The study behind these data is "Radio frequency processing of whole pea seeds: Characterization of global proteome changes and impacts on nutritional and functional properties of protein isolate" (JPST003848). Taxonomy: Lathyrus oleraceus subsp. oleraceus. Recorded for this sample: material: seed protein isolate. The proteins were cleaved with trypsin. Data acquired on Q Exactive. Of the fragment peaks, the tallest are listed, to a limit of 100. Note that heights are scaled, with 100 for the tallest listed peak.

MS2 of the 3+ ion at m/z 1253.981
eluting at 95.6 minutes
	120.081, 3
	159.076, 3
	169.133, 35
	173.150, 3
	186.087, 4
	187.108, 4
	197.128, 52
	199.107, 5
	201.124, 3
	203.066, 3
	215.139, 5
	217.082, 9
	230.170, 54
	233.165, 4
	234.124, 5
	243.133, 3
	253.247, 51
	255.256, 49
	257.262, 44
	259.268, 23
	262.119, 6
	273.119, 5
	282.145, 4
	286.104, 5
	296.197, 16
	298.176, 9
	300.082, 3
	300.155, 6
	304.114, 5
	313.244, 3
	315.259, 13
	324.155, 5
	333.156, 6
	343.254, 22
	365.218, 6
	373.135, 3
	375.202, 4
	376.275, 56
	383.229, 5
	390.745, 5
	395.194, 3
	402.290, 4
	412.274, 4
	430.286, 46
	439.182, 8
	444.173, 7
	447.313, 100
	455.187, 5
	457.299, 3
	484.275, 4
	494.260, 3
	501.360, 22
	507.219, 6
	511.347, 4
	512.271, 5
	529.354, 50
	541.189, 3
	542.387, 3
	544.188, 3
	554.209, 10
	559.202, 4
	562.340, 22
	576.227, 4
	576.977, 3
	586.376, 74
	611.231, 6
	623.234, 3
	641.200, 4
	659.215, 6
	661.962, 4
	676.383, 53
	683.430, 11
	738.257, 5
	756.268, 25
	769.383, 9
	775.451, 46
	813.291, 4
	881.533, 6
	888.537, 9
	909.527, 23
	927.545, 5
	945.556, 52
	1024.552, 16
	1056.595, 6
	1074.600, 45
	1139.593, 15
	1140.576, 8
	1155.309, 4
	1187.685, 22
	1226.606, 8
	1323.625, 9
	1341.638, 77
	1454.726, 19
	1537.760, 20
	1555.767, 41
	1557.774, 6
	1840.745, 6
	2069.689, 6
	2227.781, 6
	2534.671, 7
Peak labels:
- imm(F), 120.081
- internal-SA, 159.076
- internal-PV-CO, 169.133
- internal-AN, 186.087
- internal-SV, 187.108
- internal-PV, 197.128
- internal-TP, 199.107
- internal-DS, 203.066
- internal-IT, 215.139
- internal-SE, 217.082
- tag ion, 230.170
- internal-NF-CO, 234.124
- internal-IE, 243.133
- internal-NF, 262.119
- internal-SAN, 273.119
- internal-IEG-H2O, 282.145
- internal-SES-H2O, 286.104
- internal-PVV, 296.197
- internal-TPV, 298.176
- internal-IEG, 300.155
- internal-SES, 304.114
- a1, 315.259
- internal-PPE, 324.155
- internal-ANF, 333.156
- b1, 343.254
- internal-NFI, 375.202
- y1, 376.275
- internal-PVVS, 383.229
- a2, 402.290
- b2-H2O, 412.274
- b2, 430.286
- internal-PPED, 439.182
- y2, 447.313
- a3, 501.360
- b3-H2O, 511.347
- internal-PVVSE, 512.271
- b3, 529.354
- internal-PEDDS, 544.188
- internal-PPEDD, 554.209
- y3, 562.340
- b4, 586.376
- internal-PEDDSD, 659.215
- y4, 676.383
- b5, 683.430
- y5, 775.451
- a7, 881.533
- y6, 888.537
- b7, 909.527
- y7-H2O, 927.545
- y7, 945.556
- b8, 1024.552
- y8-H2O, 1056.595
- y8, 1074.600
- y9, 1187.685
- b10, 1226.606
- b11-H2O, 1323.625
- b11, 1341.638
- b12, 1454.726
- b13-H2O, 1537.760
- b13, 1555.767
Putative peptide: [TMT6plex]-LSVGPPEDDSDITPVVSESSANFIEGLVNDAK[TMT6plex] 99%
Mods: a TMT 6/10/11-plex tag on the N-terminus and a TMT 6/10/11-plex tag on K32
Molecular formula: C158[13C]8H265N37[15N]2O59
Cleavages seen: 20 of 31
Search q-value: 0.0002
Order taken from the database: P6-E7, D9-S10, P14-F23